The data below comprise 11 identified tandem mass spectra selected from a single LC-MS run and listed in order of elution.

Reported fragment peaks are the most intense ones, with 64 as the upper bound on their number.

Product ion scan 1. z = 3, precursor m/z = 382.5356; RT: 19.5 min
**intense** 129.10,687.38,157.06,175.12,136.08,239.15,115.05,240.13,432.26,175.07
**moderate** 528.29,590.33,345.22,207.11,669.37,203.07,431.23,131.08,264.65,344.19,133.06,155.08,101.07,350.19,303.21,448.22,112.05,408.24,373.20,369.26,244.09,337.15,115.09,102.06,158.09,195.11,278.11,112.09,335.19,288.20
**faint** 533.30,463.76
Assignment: SDQKPGTSGLR, high
PTMs: none | Calculated mass: 1144.5836 Da | Observed mass: 1144.585 Da
Assigned peaks:
- imm. Q, 101.07
- imm. R-NH3, 112.09
- y1-NH3, 158.09
- a2, 175.07
- y1, 175.12
- b2, 203.07
- y2, 288.20
- y7-H2O^2+, 335.19
- y7^2+, 344.19
- y3, 345.22
- y8^2+, 408.24
- y4, 432.26
- y9-NH3^2+, 463.76
- y5, 533.30
- y6, 590.33
- y7-H2O, 669.37
- y7, 687.38

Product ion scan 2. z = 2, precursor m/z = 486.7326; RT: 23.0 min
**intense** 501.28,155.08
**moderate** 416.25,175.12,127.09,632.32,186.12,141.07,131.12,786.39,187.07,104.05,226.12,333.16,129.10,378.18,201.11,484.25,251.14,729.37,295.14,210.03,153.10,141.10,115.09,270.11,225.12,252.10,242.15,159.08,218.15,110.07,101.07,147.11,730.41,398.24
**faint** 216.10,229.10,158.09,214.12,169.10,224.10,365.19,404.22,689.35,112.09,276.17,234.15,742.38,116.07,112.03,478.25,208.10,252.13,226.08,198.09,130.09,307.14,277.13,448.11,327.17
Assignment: ADGPMPQTR, high
PTMs: none | Calculated mass: 971.4495 Da | Observed mass: 971.451 Da
Assigned peaks:
- imm. Q, 101.07
- imm. M, 104.05
- imm. R-NH3, 112.09
- internal-GP-CO, 127.09
- internal-GP, 155.08
- y1-NH3, 158.09
- a2, 159.08
- y1, 175.12
- b2, 187.07
- internal-PM-CO, 201.11
- a3, 216.10
- b3-H2O, 226.08
- internal-PQ, 226.12
- internal-PM, 229.10
- y4^2+, 251.14
- internal-DGP, 270.11
- y2, 276.17
- internal-PQT, 327.17
- y6^2+, 365.19
- y3, 404.22
- y4-NH3, 484.25
- y4, 501.28
- y5, 632.32
- y6, 729.37
- y7, 786.39

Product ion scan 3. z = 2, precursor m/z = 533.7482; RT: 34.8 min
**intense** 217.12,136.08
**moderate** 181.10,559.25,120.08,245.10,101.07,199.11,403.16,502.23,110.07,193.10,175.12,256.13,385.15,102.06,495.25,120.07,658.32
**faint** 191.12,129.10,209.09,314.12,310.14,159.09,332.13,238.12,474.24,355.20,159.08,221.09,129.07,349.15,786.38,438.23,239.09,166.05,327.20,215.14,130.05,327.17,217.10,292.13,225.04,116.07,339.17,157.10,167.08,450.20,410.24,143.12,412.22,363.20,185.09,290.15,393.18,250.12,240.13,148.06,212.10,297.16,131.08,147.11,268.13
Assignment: M[+15.9949]PSAVGYQPT, high
PTMs: oxidation on M1 | Calculated mass: 1065.4801 Da | Observed mass: 1065.482 Da
Assigned peaks:
- imm. Q, 101.07
- y1-H2O, 102.06
- y1, 120.07
- internal-VG-CO, 129.10
- internal-SA-CO, 131.08
- imm. Y, 136.08
- internal-VG, 157.10
- internal-SA, 159.08
- internal-PS-H2O, 167.08
- b2-CH4SO, 181.10
- internal-PS, 185.09
- internal-GY-CO, 193.10
- y2-H2O, 199.11
- a2, 217.10
- y2, 217.12
- internal-GY, 221.09
- internal-PSA-H2O, 238.12
- b2, 245.10
- internal-PSA, 256.13
- b3-CH4SO, 268.13
- internal-YQ, 292.13
- b3-H2O, 314.12
- y3-H2O, 327.17
- b3, 332.13
- b4-CH4SO, 339.17
- internal-GYQ, 349.15
- internal-PSAV, 355.20
- b4-H2O, 385.15
- b4, 403.16
- internal-PSAVG, 412.22
- b5-CH4SO, 438.23
- a5, 474.24
- b6-CH4SO, 495.25
- b5, 502.23
- b6, 559.25
- b7-CH4SO, 658.32
- b8-CH4SO, 786.38

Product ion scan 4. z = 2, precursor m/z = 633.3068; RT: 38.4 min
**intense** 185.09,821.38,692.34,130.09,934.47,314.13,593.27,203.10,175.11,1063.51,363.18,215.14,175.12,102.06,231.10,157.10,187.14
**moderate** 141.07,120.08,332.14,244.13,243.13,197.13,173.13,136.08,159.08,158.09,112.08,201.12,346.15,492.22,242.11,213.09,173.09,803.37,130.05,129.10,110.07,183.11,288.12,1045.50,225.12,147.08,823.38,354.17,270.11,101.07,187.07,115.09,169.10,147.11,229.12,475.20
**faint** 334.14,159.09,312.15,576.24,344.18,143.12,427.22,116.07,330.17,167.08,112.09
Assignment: TTELEVTEGMR, high
PTMs: none | Calculated mass: 1264.5969 Da | Observed mass: 1264.599 Da
Assigned peaks:
- imm. E, 102.06
- imm. R-NH3, 112.09
- y1-NH3, 158.09
- internal-EG-CO, 159.08
- internal-VT-CO, 173.13
- a2, 175.11
- y1, 175.12
- internal-VT-H2O, 183.11
- b2-H2O, 185.09
- internal-EG, 187.07
- internal-VT, 201.12
- b2, 203.10
- internal-TE-H2O, 213.09
- internal-EL-CO, 215.14
- internal-EL-H2O, 225.12
- internal-EV, 229.12
- internal-TE, 231.10
- internal-EL, 243.13
- internal-TEG-H2O, 270.11
- internal-TEG, 288.12
- internal-EVT-H2O, 312.15
- b3-H2O, 314.13
- internal-EVT, 330.17
- b3, 332.14
- internal-TEL, 344.18
- y3-NH3, 346.15
- y3, 363.18
- b4-H2O, 427.22
- y4-NH3, 475.20
- y4, 492.22
- y5-NH3, 576.24
- y5, 593.27
- y6, 692.34
- y7-H2O, 803.37
- y7, 821.38
- y8, 934.47
- y9-H2O, 1045.50
- y9, 1063.51

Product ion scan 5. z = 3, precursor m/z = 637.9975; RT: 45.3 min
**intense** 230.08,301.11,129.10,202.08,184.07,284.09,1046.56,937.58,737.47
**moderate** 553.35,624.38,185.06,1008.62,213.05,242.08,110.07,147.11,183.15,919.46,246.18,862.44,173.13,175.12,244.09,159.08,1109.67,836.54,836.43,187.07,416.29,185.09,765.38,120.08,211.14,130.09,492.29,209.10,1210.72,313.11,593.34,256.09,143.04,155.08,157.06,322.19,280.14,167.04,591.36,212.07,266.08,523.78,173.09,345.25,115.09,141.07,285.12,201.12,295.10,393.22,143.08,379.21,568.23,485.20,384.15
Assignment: NDAAGDGTTTATVLAHAVVK, high
PTMs: none | Calculated mass: 1910.9698 Da | Observed mass: 1910.971 Da
Assigned peaks:
- imm. H, 110.07
- internal-AA-CO, 115.09
- y1-H2O, 129.10
- y1-NH3, 130.09
- internal-GT-H2O, 141.07
- internal-AA, 143.08
- y1, 147.11
- internal-TA-H2O, 155.08
- internal-GT, 159.08
- internal-TA, 173.09
- y3^2+, 173.13
- internal-DA, 187.07
- internal-TV, 201.12
- a2, 202.08
- internal-AH, 209.10
- b2-H2O, 212.07
- b2-NH3, 213.05
- b2, 230.08
- internal-AGD, 244.09
- y2, 246.18
- internal-AHA, 280.14
- b3-NH3, 284.09
- b3, 301.11
- internal-LAH, 322.19
- y3, 345.25
- internal-AHAV, 379.21
- internal-LAHA, 393.22
- y4, 416.29
- y5, 553.35
- y6, 624.38
- y7, 737.47
- y8, 836.54
- y9, 937.58
- y10, 1008.62
- y11, 1109.67
- y12, 1210.72

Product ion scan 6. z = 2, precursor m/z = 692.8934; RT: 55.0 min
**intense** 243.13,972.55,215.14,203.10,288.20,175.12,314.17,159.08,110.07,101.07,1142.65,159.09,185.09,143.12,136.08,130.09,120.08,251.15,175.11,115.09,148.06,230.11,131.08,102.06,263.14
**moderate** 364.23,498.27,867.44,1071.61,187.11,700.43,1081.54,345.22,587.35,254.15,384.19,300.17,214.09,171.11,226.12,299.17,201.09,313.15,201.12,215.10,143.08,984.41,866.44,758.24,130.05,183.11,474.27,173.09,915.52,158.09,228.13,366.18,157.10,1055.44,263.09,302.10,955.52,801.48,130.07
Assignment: IEAVGNTLLEAVR, high
PTMs: none | Calculated mass: 1383.7722 Da | Observed mass: 1383.772 Da
Assigned peaks:
- imm. E, 102.06
- y1-NH3, 158.09
- y1, 175.12
- a2, 215.14
- internal-AVG, 228.13
- b2, 243.13
- b3, 314.17
- y3, 345.22
- y4, 474.27
- y5, 587.35
- y6, 700.43
- y7, 801.48
- y8, 915.52
- y9-NH3, 955.52
- y9, 972.55
- y10, 1071.61
- y11, 1142.65

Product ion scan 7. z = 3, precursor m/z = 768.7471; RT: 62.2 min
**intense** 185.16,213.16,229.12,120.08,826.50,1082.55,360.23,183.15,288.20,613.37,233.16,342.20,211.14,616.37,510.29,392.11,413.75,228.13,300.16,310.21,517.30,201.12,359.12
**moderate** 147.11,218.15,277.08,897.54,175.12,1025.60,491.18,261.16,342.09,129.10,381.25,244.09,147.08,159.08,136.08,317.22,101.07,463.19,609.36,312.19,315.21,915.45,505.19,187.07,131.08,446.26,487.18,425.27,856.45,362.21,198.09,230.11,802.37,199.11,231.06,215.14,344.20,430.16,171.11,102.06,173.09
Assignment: LVFITAGM[+15.9949]GGGTGTGAAPIVAEVAK, fairly high
PTMs: oxidation on M8 | Calculated mass: 2303.2195 Da | Observed mass: 2303.219 Da
Assigned peaks:
- imm. E, 102.06
- imm. F, 120.08
- y1-H2O, 129.10
- y1, 147.11
- a2, 185.16
- y2-NH3, 201.12
- b2, 213.16
- y2, 218.15
- internal-TAG, 230.11
- internal-VAE, 300.16
- internal-PIV, 310.21
- y3, 317.22
- internal-FIT-H2O, 344.20
- b3, 360.23
- internal-FIT, 362.21
- internal-APIV, 381.25
- y8^2+, 413.75
- y4, 446.26
- internal-PIVAE, 510.29
- y5, 517.30
- internal-PIVAEV, 609.36
- y6, 616.37
- y8, 826.50
- y9, 897.54
- y11, 1025.60

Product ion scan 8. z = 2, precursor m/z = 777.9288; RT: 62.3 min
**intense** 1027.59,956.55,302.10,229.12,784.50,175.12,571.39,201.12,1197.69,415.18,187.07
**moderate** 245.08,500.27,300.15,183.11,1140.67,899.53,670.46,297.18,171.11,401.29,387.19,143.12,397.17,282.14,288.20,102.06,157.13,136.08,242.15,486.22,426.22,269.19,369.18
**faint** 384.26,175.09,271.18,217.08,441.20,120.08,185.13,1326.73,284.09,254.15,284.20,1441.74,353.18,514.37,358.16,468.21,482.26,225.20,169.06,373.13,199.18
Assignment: LDEGLAGDNVGLLLR, high
PTMs: none | Calculated mass: 1553.8413 Da | Observed mass: 1553.843 Da
Assigned peaks:
- imm. E, 102.06
- internal-GL-CO, 143.12
- internal-LA-CO, 157.13
- internal-EG-H2O, 169.06
- internal-GL, 171.11
- y1, 175.12
- internal-LA, 185.13
- internal-EG, 187.07
- a2, 201.12
- internal-DE-CO, 217.08
- b2, 229.12
- internal-GLA, 242.15
- internal-DE, 245.08
- y2-NH3, 271.18
- internal-EGL-H2O, 282.14
- internal-DEG-H2O, 284.09
- internal-GLL, 284.20
- y2, 288.20
- internal-EGL, 300.15
- internal-DEG, 302.10
- b3, 358.16
- y3-NH3, 384.26
- a4, 387.19
- b4-H2O, 397.17
- y3, 401.29
- b4, 415.18
- y4, 514.37
- y5, 571.39
- y6, 670.46
- y7, 784.50
- y8, 899.53
- y9, 956.55
- y10, 1027.59
- y11, 1140.67
- y12, 1197.69
- y13, 1326.73

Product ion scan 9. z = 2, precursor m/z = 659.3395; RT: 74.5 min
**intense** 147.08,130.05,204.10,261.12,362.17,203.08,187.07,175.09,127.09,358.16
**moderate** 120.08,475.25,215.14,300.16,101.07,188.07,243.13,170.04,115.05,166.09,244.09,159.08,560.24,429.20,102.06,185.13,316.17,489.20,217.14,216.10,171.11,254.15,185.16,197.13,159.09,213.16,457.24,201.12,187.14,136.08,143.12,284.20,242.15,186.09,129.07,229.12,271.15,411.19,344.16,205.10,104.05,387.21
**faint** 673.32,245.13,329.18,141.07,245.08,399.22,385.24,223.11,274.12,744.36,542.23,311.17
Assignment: AMLEDIAVLTGGQ, high
PTMs: none | Calculated mass: 1316.6646 Da | Observed mass: 1316.664 Da
Assigned peaks:
- imm. Q, 101.07
- imm. E, 102.06
- imm. M, 104.05
- internal-GG, 115.05
- y1-H2O, 129.07
- y1-NH3, 130.05
- internal-TG-H2O, 141.07
- internal-AV-CO, 143.12
- y1, 147.08
- internal-TG, 159.08
- internal-AV, 171.11
- a2, 175.09
- internal-IA, 185.13
- internal-VL-CO, 185.16
- y2-H2O, 186.09
- y2-NH3, 187.07
- internal-LT-CO, 187.14
- internal-LT-H2O, 197.13
- internal-DI-CO, 201.12
- b2, 203.08
- y2, 204.10
- internal-VL, 213.16
- internal-LT, 215.14
- internal-TGG, 216.10
- internal-ML-CO, 217.14
- internal-DI, 229.12
- internal-LE, 243.13
- y3-NH3, 244.09
- internal-ED, 245.08
- internal-ML, 245.13
- y3, 261.12
- internal-IAV, 284.20
- internal-DIA, 300.16
- b3, 316.17
- internal-LTGG, 329.18
- y4-H2O, 344.16
- internal-LED, 358.16
- y4, 362.17
- internal-AVLT, 385.24
- internal-DIAV, 399.22
- internal-EDIA, 429.20
- y5-H2O, 457.24
- y5, 475.25
- internal-MLED, 489.20
- b5-H2O, 542.23
- b5, 560.24
- b6, 673.32
- b7, 744.36

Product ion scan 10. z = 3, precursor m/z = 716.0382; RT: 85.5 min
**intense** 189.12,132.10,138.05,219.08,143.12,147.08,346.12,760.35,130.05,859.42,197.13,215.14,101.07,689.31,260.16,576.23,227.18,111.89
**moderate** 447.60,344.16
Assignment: AM[+15.9949]LEDIAVLTGGQLITEDAGL, fairly high
PTMs: oxidation on M2 | Calculated mass: 2145.0875 Da | Observed mass: 2145.093 Da
Assigned peaks:
- imm. Q, 101.07
- y1, 132.10
- y2, 189.12
- internal-LT-H2O, 197.13
- internal-LT, 215.14
- b2, 219.08
- internal-LI, 227.18
- y3, 260.16
- internal-TGGQ, 344.16
- internal-TED, 346.12
- b5, 576.23
- b6, 689.31
- b7, 760.35
- b8, 859.42

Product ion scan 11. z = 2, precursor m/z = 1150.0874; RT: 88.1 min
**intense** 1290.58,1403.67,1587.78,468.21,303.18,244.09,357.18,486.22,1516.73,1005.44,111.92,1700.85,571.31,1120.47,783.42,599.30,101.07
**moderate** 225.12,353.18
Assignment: ELQDIIAILGLDELSEEDRQ, fairly high
PTMs: none | Calculated mass: 2298.1591 Da | Observed mass: 2298.160 Da
Assigned peaks:
- imm. Q, 101.07
- b2-H2O, 225.12
- internal-QD, 244.09
- y2, 303.18
- b3-H2O, 353.18
- internal-LQD, 357.18
- b4-H2O, 468.21
- b4, 486.22
- a5, 571.31
- b5, 599.30
- b7, 783.42
- y8, 1005.44
- y9, 1120.47
- y11, 1290.58
- y12, 1403.67
- y13, 1516.73
- y14, 1587.78
- y15, 1700.85

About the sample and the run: Taxon: Synechococcus elongatus PCC 7942 = FACHB-805. Isolated thylakoid membranes digested in-solution with trypsin (Rapigest, ammonium bicarbonate), C18 StageTip desalting; nanoLC-MS/MS on a Q Exactive in data-dependent top-10 mode; label-free quantification in Progenesis QI. Conditions of this sample: strain: PCC 7942; material: isolated thylakoid membranes; genotype: wild type; medium: BG11; treatment: growth light (40 µmol photons m-2 s-1); time: 14 days. Proteins were subjected to digestion with trypsin. Analysis was carried out on Q Exactive.